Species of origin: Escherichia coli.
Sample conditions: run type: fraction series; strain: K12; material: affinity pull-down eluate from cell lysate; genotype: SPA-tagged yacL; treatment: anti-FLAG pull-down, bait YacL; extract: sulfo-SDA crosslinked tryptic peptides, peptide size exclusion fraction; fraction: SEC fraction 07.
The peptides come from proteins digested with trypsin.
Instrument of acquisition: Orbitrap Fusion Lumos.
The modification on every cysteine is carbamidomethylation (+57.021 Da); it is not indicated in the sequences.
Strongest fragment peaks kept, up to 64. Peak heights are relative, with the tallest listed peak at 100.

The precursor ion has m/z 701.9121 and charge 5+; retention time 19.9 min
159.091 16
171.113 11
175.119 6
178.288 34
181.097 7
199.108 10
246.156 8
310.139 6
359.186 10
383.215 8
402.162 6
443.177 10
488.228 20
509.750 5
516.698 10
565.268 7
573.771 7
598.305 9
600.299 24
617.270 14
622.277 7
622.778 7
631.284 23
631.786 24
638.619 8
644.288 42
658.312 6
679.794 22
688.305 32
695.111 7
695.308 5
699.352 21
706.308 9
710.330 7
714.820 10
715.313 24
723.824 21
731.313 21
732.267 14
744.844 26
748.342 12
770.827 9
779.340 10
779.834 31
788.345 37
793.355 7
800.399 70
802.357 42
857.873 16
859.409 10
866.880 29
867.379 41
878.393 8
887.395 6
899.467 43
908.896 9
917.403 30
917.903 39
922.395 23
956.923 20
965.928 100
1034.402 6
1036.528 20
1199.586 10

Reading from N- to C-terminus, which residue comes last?
The residue is arginine (R).

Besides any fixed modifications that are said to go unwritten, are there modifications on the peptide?
No.

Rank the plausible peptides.
- RMAEENKWTDNAEPTEDSSDYHVTTSQHAR, probability 99%

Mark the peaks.
159.091 [immonium W], 171.113 [PT-CO internal], 175.119 [y1], 181.097 [PT-H2O internal], 199.108 [PT internal], 246.156 [y2], 359.186 [b3], 383.215 [y3], 402.162 [TDNA internal], 443.177 [PTED internal], 488.228 [b4], 573.771 [b9²⁺], 598.305 [y5], 600.299 [y10²⁺], 617.270 [b5], 622.277 [b10-H2O²⁺], 622.778 [b10-H2O²⁺ isotope], 631.284 [b10²⁺], 631.786 [b10²⁺ isotope], 644.288 [y17³⁺], 679.794 [b11-NH3²⁺], 688.305 [b11²⁺], 699.352 [y6], 714.820 [b12-H2O²⁺], 715.313 [b12-NH3²⁺], 723.824 [b12²⁺], 731.313 [b6], 744.844 [y13²⁺], 779.340 [b13-H2O²⁺], 779.834 [b13-NH3²⁺], 788.345 [b13²⁺], 793.355 [y14-H2O²⁺], 800.399 [y7], 802.357 [y14²⁺], 857.873 [y15-H2O²⁺], 859.409 [b7], 866.880 [y15²⁺], 867.379 [y15²⁺ isotope], 878.393 [b15-H2O²⁺], 887.395 [b15²⁺], 899.467 [y8], 908.896 [y16-NH3²⁺], 917.403 [y16²⁺], 917.903 [y16²⁺ isotope], 956.923 [y17-H2O²⁺], 965.928 [y17²⁺], 1036.528 [y9], 1199.586 [y10]

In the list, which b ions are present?
b3, b4, b5, b6, b7, b9, b10, b11, b12, b13 and b15.